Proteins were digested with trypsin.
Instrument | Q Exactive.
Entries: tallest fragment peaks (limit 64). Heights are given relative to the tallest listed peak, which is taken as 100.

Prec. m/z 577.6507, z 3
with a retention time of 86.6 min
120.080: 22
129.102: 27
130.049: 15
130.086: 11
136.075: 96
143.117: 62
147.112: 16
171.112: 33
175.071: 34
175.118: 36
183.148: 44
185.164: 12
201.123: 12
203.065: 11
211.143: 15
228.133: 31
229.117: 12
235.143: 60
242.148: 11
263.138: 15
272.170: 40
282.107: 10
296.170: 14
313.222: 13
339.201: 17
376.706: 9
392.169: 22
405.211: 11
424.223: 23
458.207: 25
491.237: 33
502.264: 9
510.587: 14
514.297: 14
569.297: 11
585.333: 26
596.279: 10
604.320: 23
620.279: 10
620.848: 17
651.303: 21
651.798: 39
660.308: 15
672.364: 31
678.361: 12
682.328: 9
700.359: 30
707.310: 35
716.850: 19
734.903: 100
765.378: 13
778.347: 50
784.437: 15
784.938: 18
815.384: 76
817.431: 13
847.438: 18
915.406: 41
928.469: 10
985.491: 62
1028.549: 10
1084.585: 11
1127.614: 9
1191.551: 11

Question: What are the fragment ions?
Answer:
m/z 136.075: imm(Y)
m/z 175.118: y1+
m/z 228.133: int AVG
m/z 235.143: a2+
m/z 263.138: b2+
m/z 392.169: y3+
m/z 491.237: y4+
m/z 604.320: y5+
m/z 620.848: b12++
m/z 678.361: y13++
m/z 734.903: y14++
m/z 784.437: y15++
m/z 784.938: y15++ 13C
m/z 817.431: y8+
m/z 1028.549: b10+
m/z 1084.585: y11+
m/z 1127.614: b11+

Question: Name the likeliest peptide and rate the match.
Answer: YVLDRPAVGGVIVGC(cam)R, probability 0.99

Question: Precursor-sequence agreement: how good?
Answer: The theoretical m/z is 577.6505, which gives an error of +0.3 ppm.

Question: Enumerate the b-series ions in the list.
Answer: b2, b10, b11 and b12.

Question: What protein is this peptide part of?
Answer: Aldo-keto reductase family 1 member B7-like (LOC115585596, A0A671VUF3), residues 274 to 289.

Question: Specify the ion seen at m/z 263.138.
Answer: Assignment for m/z 263.138: b2+, i.e. the first 2 residues (YV), charge 1+.